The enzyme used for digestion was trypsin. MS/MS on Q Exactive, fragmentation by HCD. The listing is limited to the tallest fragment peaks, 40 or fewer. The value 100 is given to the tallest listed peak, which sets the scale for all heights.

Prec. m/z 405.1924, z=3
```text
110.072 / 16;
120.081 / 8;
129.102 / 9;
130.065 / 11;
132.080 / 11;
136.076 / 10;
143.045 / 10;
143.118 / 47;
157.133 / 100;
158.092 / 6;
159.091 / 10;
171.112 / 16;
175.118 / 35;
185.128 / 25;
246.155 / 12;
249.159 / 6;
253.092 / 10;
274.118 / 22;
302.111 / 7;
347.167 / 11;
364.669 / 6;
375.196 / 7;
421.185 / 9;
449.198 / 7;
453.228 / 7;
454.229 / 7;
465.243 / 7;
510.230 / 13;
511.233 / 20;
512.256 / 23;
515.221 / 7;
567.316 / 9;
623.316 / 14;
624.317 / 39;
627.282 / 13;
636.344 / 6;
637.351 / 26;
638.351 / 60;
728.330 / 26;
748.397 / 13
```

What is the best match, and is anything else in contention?
AIDWTDHEAR [99%]

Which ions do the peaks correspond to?
110.072 → imm(H)
157.133 → a2
158.092 → y1-NH3
159.091 → imm(W)
175.118 → y1
185.128 → b2
246.155 → y2
253.092 → internal DH
274.118 → internal DW-CO
302.111 → internal DW
364.669 → y6^2
375.196 → y3
449.198 → y7-NH3^2
512.256 → y4
515.221 → y8^2
627.282 → y5
728.330 → y6

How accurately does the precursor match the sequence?
Using the theoretical m/z of 405.1914, one obtains an error of +2.5 ppm.

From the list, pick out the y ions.
y1, y2, y3, y4, y5, y6 and y8.

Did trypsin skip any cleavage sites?
No, none.

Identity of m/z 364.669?
Peak at m/z 364.669, assigned y6^2: the last 6 residues (TDHEAR), charge 2+.